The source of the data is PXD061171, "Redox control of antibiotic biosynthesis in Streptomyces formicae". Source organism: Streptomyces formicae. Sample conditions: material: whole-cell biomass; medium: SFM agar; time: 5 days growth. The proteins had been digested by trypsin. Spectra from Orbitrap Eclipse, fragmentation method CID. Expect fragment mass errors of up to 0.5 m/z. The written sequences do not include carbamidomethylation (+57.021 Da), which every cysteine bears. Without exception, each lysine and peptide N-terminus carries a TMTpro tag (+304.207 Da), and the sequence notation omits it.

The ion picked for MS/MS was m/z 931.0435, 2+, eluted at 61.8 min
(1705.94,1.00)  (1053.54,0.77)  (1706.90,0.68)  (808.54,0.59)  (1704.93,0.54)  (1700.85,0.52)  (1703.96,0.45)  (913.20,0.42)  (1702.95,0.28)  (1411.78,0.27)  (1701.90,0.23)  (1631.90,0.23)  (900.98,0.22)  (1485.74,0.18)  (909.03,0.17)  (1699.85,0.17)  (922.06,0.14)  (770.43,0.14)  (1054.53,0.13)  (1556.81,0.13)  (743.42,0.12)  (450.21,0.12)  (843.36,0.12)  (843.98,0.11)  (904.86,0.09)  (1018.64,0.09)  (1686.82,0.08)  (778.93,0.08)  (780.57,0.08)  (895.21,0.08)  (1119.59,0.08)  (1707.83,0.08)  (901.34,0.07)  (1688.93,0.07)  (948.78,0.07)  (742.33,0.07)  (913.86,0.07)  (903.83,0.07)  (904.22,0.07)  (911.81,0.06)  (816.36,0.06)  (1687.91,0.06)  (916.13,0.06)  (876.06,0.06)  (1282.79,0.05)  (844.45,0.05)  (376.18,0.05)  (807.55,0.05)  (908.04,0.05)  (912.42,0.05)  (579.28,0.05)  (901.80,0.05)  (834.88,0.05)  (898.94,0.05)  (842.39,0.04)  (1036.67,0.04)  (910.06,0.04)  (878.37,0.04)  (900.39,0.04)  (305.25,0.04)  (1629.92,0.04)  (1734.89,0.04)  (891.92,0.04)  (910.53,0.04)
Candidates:
1) AKPLTYEQFR [99%]
Chemical formula: C74[13C]14H139N17[15N]4O22
Mass error: -1.6 ppm
Intensity explained: 33%
Cleavages seen: 8 of 9
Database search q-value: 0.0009
Protein match: AB hydrolase-1 domain-containing protein (KY5_7690c, A0A291QMC4)
Protein positions: 151-160
Observed mass: 1860.072 Da
Peak assignments: [(450.21, "y3"), (579.28, "y4"), (742.33, "y5"), (843.36, "y6"), (1053.54, "y8"), (1485.74, "y9"), (743.42, "y9^2"), (376.18, "b1"), (808.54, "b2"), (1018.64, "b4"), (1119.59, "b5"), (1282.79, "b6"), (1411.78, "b7"), (770.43, "b8^2"), (1686.82, "b9"), (843.98, "b9^2"), (305.25, "y2-NH3"), (780.57, "a2"), (922.06, "precursor-H2O^2"), (1054.53, "y8+i"), (1687.91, "b9+i")]